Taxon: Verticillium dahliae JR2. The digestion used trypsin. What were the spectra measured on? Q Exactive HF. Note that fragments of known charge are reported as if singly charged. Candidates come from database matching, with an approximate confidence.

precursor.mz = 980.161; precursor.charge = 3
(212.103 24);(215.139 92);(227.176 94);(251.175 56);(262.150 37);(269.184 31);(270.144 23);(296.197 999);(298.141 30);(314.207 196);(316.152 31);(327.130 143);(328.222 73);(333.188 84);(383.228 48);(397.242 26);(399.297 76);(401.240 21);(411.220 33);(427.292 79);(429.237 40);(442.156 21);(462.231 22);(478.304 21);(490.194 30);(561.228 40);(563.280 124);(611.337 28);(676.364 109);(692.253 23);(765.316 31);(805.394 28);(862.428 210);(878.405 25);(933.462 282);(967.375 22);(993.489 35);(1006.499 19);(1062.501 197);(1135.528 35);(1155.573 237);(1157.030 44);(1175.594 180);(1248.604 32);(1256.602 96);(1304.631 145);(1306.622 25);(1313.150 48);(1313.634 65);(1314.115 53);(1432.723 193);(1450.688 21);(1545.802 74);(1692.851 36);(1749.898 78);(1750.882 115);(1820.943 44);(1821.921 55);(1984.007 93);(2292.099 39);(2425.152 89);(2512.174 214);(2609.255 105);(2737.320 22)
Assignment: VTILSDPNDYAGFLKELEAGEITEASR [99%]
Modifications: none; Matched intensity: 82%; Cleavages seen: 20 of 26; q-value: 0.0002; Neutral mass: 2937.461 Da
Matched peaks:
(212.103 24) <int(PN)>;(215.139 92) <int(TI)>;(227.176 94) <int(IL)>;(251.175 56) <none>;(262.150 37) <y2>;(269.184 31) <none>;(270.144 23) <none>;(296.197 999) <b3-H2O>;(298.141 30) <int(LSD-H2O)>;(314.207 196) <b3>;(316.152 31) <int(LSD)>;(327.130 143) <int(DPN)>;(328.222 73) <int(TIL)>;(333.188 84) <y3>;(383.228 48) <none>;(397.242 26) <none>;(399.297 76) <a4>;(401.240 21) <none>;(411.220 33) <none>;(427.292 79) <b4>;(429.237 40) <int(ILSD)>;(442.156 21) <int(DPND)>;(462.231 22) <y4>;(478.304 21) <none>;(490.194 30) <int(PNDY)>;(561.228 40) <int(PNDYA)>;(563.280 124) <y5>;(611.337 28) <b6-H2O>;(676.364 109) <y6>;(692.253 23) <none>;(765.316 31) <none>;(805.394 28) <y7>;(862.428 210) <y8>;(878.405 25) <none>;(933.462 282) <y9>;(967.375 22) <none>;(993.489 35) <none>;(1006.499 19) <none>;(1062.501 197) <y10>;(1135.528 35) <none>;(1155.573 237) <y21^2+>;(1157.030 44) <none>;(1175.594 180) <y11>;(1248.604 32) <none>;(1256.602 96) <y23^2+>;(1304.631 145) <y12>;(1306.622 25) <none>;(1313.150 48) <y24^2+>;(1313.634 65) <none>;(1314.115 53) <none>;(1432.723 193) <y13>;(1450.688 21) <none>;(1545.802 74) <y14>;(1692.851 36) <none>;(1749.898 78) <y16>;(1750.882 115) <none>;(1820.943 44) <y17>;(1821.921 55) <none>;(1984.007 93) <y18>;(2292.099 39) <y21-H2O>;(2425.152 89) <y22>;(2512.174 214) <y23>;(2609.255 105) <none>;(2737.320 22) <none>